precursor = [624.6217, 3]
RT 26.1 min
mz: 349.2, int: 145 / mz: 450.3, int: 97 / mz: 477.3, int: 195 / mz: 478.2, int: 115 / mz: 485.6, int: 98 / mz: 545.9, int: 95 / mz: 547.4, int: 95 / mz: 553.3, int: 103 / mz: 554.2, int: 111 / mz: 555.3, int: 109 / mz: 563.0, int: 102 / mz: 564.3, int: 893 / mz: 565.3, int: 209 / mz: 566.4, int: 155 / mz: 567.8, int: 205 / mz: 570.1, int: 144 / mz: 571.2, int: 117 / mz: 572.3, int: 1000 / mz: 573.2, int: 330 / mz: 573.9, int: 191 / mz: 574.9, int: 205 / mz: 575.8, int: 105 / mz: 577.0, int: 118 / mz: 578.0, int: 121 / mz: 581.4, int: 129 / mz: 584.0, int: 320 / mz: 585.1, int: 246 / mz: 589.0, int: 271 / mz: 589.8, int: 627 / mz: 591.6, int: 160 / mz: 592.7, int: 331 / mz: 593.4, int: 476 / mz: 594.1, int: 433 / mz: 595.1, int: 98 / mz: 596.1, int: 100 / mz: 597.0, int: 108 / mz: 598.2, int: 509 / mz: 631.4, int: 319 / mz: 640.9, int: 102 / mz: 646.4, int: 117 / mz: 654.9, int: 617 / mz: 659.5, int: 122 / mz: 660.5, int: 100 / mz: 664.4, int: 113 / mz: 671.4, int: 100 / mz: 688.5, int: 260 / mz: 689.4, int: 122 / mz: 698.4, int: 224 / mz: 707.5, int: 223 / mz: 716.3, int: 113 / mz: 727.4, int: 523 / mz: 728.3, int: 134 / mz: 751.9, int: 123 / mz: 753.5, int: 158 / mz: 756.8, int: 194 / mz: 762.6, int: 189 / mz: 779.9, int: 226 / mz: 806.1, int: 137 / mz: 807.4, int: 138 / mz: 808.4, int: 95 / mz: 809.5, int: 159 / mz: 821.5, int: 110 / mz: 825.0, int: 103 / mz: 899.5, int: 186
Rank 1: KGQPGYPSSAD(cam)YSQSSR
Certainty: 0.80
Other contenders: K(cam)GQPGYPSSADYSQSSR, probability 0.05
Peak annotations (first sequence):
349.2 → y3
450.3 → b5-H2O or y7++
477.3 → y4
564.3 → y5
565.3 → y5 13C
631.4 → b6
654.9 → b12++
698.4 → b13++
727.4 → y6
762.6 → b14++
779.9 → y14++
806.1 → b15++
899.5 → y7

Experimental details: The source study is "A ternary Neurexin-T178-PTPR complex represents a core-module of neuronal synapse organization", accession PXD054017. Organisms in this study: Mus musculus and Rattus norvegicus. Digest: trypsin. Fragment tolerance: 0.5 m/z.